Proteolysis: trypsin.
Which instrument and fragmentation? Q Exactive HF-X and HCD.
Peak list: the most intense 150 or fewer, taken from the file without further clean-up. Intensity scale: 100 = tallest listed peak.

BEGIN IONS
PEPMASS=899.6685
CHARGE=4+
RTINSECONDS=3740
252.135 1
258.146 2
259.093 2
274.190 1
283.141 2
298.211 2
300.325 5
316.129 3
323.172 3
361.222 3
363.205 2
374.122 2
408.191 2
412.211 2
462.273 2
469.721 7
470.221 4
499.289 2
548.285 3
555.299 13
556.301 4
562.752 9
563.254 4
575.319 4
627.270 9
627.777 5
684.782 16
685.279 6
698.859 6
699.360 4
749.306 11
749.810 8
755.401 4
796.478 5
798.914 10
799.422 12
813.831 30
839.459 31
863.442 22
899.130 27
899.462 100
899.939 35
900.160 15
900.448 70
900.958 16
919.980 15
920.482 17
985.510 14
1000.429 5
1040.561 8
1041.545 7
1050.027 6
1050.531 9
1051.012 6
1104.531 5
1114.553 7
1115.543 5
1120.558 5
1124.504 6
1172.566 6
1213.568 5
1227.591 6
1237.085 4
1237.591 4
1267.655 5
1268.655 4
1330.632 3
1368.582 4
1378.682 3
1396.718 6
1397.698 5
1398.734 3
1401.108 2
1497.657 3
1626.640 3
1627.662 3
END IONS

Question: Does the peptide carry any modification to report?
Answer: Modifications to report: none.

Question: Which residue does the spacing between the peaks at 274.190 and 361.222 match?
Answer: Gap of 87.032 observed, consistent with residue mass 87.032 for serine (S).

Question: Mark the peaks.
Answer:
259.093 int. EE
274.190 y2+
361.222 y3+
374.122 int. EED
412.211 b7++
469.721 b8++
470.221 b8++ isotope
555.299 y5+
556.301 y5+ isotope
562.752 b10++
563.254 b10++ isotope
627.270 b11++
627.777 b11++ isotope
684.782 b12++
685.279 b12++ isotope
698.859 y12++
699.360 y12++ isotope
749.306 b13++
749.810 b13++ isotope
755.401 y13++
796.478 y7+
798.914 y14++
799.422 y14++ isotope
813.831 b14++
863.442 y15++
919.980 y16++
920.482 y16++ isotope
985.510 y17++
1000.429 b17++
1040.561 y9+
1050.027 y18++
1050.531 y18++ isotope
1114.553 y19++
1124.504 b10+
1227.591 y21-H2O++
1267.655 y11+
1268.655 y11+ isotope
1368.582 b12+
1378.682 y12-H2O+
1396.718 y12+
1626.640 b14+

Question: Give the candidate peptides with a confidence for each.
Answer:
1) HVERATEDGEEDEEMIESIENLEDLKGHSVR [near certain, 99%]

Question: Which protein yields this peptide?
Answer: DNA replication licensing factor MCM2 (Mcm2, P97310), residues 153 to 183.

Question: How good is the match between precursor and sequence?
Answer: The m/z should be 899.6668 in theory, so the error is +1.9 ppm.

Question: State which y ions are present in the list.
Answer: y2, y3, y5, y7, y9, y11, y12, y13, y14, y15, y16, y17, y18 and y19.

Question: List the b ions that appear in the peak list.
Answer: b7, b8, b10, b11, b12, b13, b14 and b17.